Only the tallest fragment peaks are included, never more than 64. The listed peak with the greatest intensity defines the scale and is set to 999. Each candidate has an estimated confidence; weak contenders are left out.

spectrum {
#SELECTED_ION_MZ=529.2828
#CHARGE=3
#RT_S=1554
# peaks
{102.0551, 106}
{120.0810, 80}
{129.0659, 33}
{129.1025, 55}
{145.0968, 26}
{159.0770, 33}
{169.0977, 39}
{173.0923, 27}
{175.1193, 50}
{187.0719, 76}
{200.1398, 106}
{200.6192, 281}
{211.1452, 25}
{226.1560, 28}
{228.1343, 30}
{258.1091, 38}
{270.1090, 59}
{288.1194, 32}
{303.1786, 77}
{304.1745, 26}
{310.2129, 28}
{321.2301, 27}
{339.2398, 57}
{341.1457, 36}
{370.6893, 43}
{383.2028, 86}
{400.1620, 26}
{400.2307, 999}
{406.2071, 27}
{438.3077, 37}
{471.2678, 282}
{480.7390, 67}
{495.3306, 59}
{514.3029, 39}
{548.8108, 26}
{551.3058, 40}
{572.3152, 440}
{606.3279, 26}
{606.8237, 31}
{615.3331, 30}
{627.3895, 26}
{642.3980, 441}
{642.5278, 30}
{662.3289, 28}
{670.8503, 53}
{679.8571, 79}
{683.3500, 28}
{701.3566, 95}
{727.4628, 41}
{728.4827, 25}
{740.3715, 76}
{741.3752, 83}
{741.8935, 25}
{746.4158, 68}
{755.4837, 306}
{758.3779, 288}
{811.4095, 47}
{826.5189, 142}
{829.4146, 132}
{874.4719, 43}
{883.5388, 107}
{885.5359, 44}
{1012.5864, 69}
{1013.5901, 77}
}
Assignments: 175.1193 -> y1 +R | 746.4158 -> y6 | 874.4719 -> y7 +Q | 551.3058 -> y9^2+ +NL | 615.3331 -> y10^2+ +Q | 679.8571 -> y11^2+ +E | 228.1343 -> b2 +NL | 606.3279 -> y10-18^2+ | 606.8237 -> y10-17^2+ | 670.8503 -> y11-18^2+ | 200.1398 -> a2 | 102.0551 -> immonium E
Sequence: NLEQNLQSNLEKR (confidence 90%)
Mods: none
Chemical formula: C65H112N22O24
Theoretical neutral mass: 1584.8220 Da
Backbone bonds with an ion: 6 of 12
Protein's organism: Cellulophaga lytica
Observed mass: 1584.827 Da
Order taken from the database: N1-L2, N5-L6, S8-K12
Probably co-isolated: KPIVGFIAGETAPAGR, 3+, precursor 528.64. Ions: 226.1560 -> b2 | 303.1786 -> y3 | 339.2398 -> b3 | 400.2307 -> y4 | 438.3077 -> b4 | 471.2678 -> y5 | 495.3306 -> b5 | 572.3152 -> y6 | 642.3980 -> b6 | 701.3566 -> y7 | 755.4837 -> b7 | 758.3779 -> y8 | 826.5189 -> b8 | 829.4146 -> y9 | 883.5388 -> b9 | 1012.5864 -> b10

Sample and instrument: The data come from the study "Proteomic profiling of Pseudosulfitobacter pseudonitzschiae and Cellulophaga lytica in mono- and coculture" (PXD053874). Organisms in this study: Cellulophaga lytica and Pseudosulfitobacter pseudonitzschiae. Conditions of this sample: material: cells from agar colonies; medium: RMAR agar (1.2% agar). Cleavage enzyme: trypsin. Instrument and fragmentation method: Orbitrap Exploris 480, HCD.